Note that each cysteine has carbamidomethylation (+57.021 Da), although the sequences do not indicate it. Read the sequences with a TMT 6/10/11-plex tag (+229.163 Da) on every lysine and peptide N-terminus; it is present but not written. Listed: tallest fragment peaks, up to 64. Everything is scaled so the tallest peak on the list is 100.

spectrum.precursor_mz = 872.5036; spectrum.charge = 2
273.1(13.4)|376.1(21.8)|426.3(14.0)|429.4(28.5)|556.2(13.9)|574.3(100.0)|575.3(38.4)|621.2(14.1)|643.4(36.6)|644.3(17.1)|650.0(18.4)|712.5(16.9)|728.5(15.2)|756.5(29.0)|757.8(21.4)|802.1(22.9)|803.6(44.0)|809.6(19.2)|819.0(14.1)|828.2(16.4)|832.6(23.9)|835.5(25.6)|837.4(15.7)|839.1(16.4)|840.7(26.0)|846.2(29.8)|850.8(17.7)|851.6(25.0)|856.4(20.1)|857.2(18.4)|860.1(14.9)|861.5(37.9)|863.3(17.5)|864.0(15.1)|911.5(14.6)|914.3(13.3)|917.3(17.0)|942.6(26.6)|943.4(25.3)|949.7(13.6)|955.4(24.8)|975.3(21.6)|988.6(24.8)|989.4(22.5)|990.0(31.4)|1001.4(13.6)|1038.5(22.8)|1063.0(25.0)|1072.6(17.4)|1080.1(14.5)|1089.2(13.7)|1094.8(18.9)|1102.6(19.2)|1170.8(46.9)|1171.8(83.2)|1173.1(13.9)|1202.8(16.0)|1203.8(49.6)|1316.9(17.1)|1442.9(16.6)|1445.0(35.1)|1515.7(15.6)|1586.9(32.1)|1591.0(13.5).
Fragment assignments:
574.3	y6
988.6	y9 +WLD
1202.8	y11 +TL
429.4	b2 +AQ
643.4	b4 +LT
756.5	b5 +L
942.6	b6 +W
1170.8	b8 +LD
1038.5	b7-NH3
273.1	a1
728.5	a5
575.3	y6 iso1
644.3	b4 iso1
Top hit: AQLTLWLDAVTGAR, probability 90%
Chemical formula: C76[13C]4H131N20[15N]O22 | Mass error: +2.5 ppm | Backbone bonds with an ion: 6 of 13 | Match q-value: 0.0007 | Protein: DNA double-strand break repair Rad50 ATPase (PAPYR_5885, A0ABQ8UKV2) | Residues: 3406-3419 | Species: Paratrimastix pyriformis | Precursor neutral mass: 1742.993 Da

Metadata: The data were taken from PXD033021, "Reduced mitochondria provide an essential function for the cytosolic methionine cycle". The sample derives from Paratrimastix pyriformis. Sample details: material: cells; tmt channels: differential centrifugation subcellular fractions (LOPIT). Protein cleavage by trypsin. Fragment spectra were generated by CID and measured on Orbitrap Fusion. Fragment masses are of low resolution, good to about 0.5 m/z.